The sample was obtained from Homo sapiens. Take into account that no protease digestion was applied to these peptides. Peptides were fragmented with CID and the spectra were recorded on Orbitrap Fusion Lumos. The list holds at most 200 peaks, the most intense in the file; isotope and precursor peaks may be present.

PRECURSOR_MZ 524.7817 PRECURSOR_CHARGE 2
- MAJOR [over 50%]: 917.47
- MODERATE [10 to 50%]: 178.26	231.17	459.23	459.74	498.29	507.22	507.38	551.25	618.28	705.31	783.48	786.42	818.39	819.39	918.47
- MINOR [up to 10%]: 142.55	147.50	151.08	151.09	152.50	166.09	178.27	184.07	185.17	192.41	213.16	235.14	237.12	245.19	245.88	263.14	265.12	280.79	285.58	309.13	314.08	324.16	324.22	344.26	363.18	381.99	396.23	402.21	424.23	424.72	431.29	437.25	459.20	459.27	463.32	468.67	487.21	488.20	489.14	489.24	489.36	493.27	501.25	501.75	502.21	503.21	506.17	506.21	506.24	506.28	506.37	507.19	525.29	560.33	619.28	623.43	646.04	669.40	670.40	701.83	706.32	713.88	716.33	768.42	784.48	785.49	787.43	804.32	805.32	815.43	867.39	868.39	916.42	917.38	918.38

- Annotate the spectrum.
  y2-H2O 213.16
y2 231.17
a2 235.14
b2 263.14
y3 344.26
y4 431.29
y5 560.33
b5 618.28
b5+i 619.28
b6 705.31
b6+i 706.32
y7-H2O 768.42
y7 786.42
y7+i 787.43
b7 818.39
b7+i 819.39
b8 917.47
b8+i 918.47

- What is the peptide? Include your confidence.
  VYPEESLVI (0.99)

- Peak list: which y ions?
  y2, y3, y4, y5 and y7.

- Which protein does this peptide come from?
  X-ray repair cross-complementing protein 6 (XRCC6, P12956), residues 368 to 376.

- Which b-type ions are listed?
  b2, b5, b6, b7 and b8.

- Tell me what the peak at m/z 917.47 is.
  Identity of m/z 917.47: b8 - the first 8 residues (VYPEESLV), charge 1+.